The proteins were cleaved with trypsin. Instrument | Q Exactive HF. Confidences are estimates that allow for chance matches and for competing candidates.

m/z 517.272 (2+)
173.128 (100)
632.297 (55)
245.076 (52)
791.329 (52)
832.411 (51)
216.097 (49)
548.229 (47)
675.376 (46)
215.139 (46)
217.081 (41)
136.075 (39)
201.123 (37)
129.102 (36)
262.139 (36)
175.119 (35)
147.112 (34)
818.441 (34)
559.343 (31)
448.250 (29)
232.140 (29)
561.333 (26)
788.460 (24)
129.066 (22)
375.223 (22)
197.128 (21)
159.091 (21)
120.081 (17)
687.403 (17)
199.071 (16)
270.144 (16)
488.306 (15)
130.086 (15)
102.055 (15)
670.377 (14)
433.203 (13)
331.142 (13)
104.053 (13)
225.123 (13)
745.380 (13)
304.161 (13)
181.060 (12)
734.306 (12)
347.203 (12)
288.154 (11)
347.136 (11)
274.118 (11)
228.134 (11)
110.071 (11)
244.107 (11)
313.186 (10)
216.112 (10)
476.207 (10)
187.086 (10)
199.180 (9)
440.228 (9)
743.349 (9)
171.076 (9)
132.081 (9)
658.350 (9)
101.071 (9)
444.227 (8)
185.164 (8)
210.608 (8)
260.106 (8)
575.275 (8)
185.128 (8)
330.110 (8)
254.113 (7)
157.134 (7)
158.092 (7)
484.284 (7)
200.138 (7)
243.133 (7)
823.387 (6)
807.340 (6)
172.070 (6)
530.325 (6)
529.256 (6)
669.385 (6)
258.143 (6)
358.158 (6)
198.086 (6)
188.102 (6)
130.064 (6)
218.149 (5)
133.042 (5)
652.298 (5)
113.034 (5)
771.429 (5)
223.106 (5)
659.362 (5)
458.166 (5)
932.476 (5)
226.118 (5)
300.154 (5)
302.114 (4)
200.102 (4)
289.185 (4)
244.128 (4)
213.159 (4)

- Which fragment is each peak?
  101.07 Q immonium | 104.05 M immonium | 129.10 y1-H2O | 130.09 y1-NH3 | 147.11 y1 | 188.10 a2 | 198.09 b2-H2O | 199.07 b2-NH3 | 216.10 b2 | 244.13 y2-H2O | 262.14 y2 | 313.19 QAL internal | 330.11 b3-NH3 | 331.14 MQA internal | 347.14 b3 | 375.22 y3 | 444.23 MQAL internal | 458.17 b4-NH3 | 488.31 y4 | 559.34 y5 | 669.39 y6-H2O | 670.38 y6-NH3 | 687.40 y6 | 818.44 y7 | 932.48 y8

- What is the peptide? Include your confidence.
  TNMQALIDK, 99%

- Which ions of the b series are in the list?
  b2 and b3.

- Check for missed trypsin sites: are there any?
  Zero.

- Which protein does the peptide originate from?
  Septin (LOC116290636, A0A6P8HEZ4, Actinia tenebrosa), residues 283 to 291.